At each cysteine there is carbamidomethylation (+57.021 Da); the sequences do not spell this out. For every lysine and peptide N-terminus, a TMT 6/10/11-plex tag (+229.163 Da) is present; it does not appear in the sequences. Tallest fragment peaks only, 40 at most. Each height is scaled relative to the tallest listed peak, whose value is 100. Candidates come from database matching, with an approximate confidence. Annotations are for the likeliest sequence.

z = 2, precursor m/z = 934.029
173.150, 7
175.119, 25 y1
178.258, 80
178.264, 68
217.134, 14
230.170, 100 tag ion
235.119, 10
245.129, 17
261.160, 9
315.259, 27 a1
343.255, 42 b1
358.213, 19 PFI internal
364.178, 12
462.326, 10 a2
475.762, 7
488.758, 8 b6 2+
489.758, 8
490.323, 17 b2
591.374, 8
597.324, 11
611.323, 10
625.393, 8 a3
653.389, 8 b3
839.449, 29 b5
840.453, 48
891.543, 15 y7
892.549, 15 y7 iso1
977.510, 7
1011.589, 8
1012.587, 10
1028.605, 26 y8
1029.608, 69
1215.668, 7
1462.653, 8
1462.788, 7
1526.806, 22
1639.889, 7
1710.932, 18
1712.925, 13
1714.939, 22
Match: LFYADHPFIFLVR (confidence 99%)
Modified residues: only the fixed ones | Chemical formula: C91[13C]4H136N19[15N]O19 | Calculated mass: 1866.0395 Da | Explained intensity: 41% | Observed mass: 1866.043 Da | Stretches of unproven order: A4-D5, P7-V12

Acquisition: The sample comes from Cricetulus griseus. Sample conditions: tmt channels: CHO-K1-IgG cells, CHL-YN-IgG cells, lung tissue (triplicates); fraction: 23. Proteins were proteolysed with trypsin. Spectra were acquired by HCD fragmentation; the instrument was Orbitrap Fusion Lumos.